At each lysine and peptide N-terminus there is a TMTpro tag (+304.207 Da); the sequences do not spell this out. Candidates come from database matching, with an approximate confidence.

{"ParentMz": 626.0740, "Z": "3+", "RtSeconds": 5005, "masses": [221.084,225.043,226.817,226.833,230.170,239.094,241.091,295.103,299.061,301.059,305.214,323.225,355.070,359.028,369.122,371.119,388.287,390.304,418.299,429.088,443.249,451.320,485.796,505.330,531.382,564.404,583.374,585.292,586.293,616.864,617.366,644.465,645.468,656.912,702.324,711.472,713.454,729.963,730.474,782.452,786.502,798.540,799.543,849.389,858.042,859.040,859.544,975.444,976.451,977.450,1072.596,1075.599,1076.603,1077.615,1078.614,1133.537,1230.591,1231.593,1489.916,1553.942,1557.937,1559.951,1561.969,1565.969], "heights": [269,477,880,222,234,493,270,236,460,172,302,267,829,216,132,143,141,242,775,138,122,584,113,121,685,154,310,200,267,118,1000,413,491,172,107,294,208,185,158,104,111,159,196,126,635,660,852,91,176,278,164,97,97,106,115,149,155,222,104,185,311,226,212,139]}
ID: ISLKDFIK
Chance of being right: 0.95
Calculated mass: 1875.2015 Da
Error: -0.7 ppm
Bonds covered: 5 of 7
Source protein: Putative esterase/lipase (Bd0737, Q6MPV3)
Position in protein: 174-181
Ion assignments:
mz,ion
451.320,y1
564.404,y2
711.472,y3
729.963,y7^2
418.299,b1
505.330,b2
583.374,b5^2
656.912,b6^2
713.454,b7^2
390.304,a1
305.214,whole tag
Probably co-isolated: IILPGVGAFDHAMAR, charge 3, m/z 624.69; its peaks: b2 531.382, y5 585.292, b3 644.465, b5 798.540, y9 975.444

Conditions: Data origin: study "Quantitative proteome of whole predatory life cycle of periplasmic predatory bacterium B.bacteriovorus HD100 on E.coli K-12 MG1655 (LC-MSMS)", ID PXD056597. The sample was sourced from Bdellovibrio bacteriovorus HD100. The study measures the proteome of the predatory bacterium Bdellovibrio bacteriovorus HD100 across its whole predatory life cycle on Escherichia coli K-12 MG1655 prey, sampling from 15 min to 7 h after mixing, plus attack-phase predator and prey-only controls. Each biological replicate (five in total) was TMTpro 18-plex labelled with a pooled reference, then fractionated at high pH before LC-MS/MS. The sample: strain: HD100 and K-12 MG1655; material: cell pellet; genotype: wild type; medium: Ca/HEPES buffer. The proteins had been digested by trypsin. Spectrometer: Orbitrap Fusion Lumos.